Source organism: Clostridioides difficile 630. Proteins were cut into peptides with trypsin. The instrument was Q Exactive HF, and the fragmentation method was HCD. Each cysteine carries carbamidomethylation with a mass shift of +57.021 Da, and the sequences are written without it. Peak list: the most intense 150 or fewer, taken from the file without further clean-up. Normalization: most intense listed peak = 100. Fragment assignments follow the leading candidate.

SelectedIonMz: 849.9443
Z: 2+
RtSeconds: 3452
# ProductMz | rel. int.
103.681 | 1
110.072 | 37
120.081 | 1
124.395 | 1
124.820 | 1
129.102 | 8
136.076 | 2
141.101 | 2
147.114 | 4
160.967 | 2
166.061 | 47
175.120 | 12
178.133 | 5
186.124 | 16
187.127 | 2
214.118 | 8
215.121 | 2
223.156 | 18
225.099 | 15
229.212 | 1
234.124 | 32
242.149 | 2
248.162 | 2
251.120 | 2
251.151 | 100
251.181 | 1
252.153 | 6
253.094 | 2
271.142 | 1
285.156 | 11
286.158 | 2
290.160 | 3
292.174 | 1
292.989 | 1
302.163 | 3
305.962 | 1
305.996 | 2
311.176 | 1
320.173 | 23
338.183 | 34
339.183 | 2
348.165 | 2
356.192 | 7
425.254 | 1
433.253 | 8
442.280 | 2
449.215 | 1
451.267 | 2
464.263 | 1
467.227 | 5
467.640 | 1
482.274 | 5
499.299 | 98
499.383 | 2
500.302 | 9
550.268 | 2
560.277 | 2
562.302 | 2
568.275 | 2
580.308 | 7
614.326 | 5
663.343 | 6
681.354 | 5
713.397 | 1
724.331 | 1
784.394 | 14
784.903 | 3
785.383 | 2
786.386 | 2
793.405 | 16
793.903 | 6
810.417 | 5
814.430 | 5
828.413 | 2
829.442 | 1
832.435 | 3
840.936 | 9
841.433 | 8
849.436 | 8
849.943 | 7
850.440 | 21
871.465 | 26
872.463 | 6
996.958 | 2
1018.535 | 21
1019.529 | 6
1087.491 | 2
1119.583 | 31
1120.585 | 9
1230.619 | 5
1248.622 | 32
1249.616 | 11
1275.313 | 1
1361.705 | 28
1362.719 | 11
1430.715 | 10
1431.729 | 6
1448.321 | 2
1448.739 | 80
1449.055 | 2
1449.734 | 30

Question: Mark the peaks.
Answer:
y1 175.120
y4 442.280
y5 499.299
y6 614.326
y7 713.397
y9 871.465
y10 1018.535
y11 1119.583
y12 1248.622
y13 1361.705
y14 1448.739
y15 2+ 793.405
b2 251.151
b3 338.183
b4 451.267
b5 580.308
b6 681.354
y4-NH3 425.254
y5-NH3 482.274
y12-H2O 1230.619
y14-H2O 1430.715
y15-H2O 2+ 784.394
b3-H2O 320.173
b4-H2O 433.253
b5-H2O 562.302
b6-H2O 663.343
b7-H2O 810.417
a2 223.156
p-H2O 2+ 840.936
p 2+ 849.943
HS internal 225.099
HSIE internal 467.227
immonium H 110.072
immonium F 120.081
b2 isotope 252.153
b3 isotope 339.183
y5 isotope 500.302
y15 2+ isotope 793.903
p-H2O 2+ isotope 841.433
y9 isotope 872.463
y11 isotope 1120.585
y12 isotope 1249.616
y13 isotope 1362.719
y14-H2O isotope 1431.729
y14 isotope 1449.734

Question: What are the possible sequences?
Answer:
* IHSIETFGTVDGPGIR - high

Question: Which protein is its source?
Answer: Pyruvate formate-lyase-activating enzyme (pflA, Q189V6), residues 6 to 21.